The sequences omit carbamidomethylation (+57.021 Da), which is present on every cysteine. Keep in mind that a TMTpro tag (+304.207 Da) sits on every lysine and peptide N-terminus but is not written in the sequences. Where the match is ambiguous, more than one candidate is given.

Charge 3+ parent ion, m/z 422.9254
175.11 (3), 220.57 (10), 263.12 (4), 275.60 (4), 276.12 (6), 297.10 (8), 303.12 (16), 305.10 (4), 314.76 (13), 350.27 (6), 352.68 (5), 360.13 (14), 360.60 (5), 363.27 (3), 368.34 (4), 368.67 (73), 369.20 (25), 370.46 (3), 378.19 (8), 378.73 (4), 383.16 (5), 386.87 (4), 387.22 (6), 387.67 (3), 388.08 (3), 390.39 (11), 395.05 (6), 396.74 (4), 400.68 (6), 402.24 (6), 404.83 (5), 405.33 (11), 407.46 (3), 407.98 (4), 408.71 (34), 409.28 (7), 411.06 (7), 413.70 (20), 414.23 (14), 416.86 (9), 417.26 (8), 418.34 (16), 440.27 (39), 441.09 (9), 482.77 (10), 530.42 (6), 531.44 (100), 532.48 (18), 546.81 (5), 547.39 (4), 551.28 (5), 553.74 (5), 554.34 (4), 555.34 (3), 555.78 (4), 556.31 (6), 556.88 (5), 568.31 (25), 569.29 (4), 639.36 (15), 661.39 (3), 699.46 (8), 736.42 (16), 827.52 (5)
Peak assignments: y1 +R at 175.11 | y2 +Q at 303.12 | y3 +H at 440.27 | y3 2+ at 220.57 | y4 +Q at 568.31 | y5 +A at 639.36 | y6 +P at 736.42 | y6 2+ at 368.67 | b1 +L at 418.34 | b2 +L at 531.44 | b3 2+ +P at 314.76 | b4 +A at 699.46 | b4 2+ at 350.27 | b5 +Q at 827.52 | b5 2+ at 414.23 | b6 2+ +H at 482.77 | b7 2+ +Q at 546.81 | b5-H2O 2+ at 405.33 | a1 at 390.39 | y3 isotope at 441.09 | b2 isotope at 532.48 | y4 isotope at 569.29
Assignment: LLPAQHQR - near certain
Modifications: only the fixed ones | Theoretical neutral mass: 1265.7529 Da | Precursor mass error: +1.2 ppm | Explained intensity: 60% | Cleavages seen: 7 of 7 | Protein match: Uncharacterized protein (KY5_6372, A0A291QHV7) | Protein positions: 441-448 | Species: Streptomyces formicae

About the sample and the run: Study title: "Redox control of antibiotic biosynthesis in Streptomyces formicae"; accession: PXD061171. The sample was taken from Streptomyces formicae. Recorded for this sample: material: whole-cell biomass; medium: SFM agar; time: 5 days growth. The protein sample was treated with trypsin for digestion. The peptide ions were fragmented by CID; the mass spectrometer was Orbitrap Eclipse. Fragment tolerance: 0.5 m/z.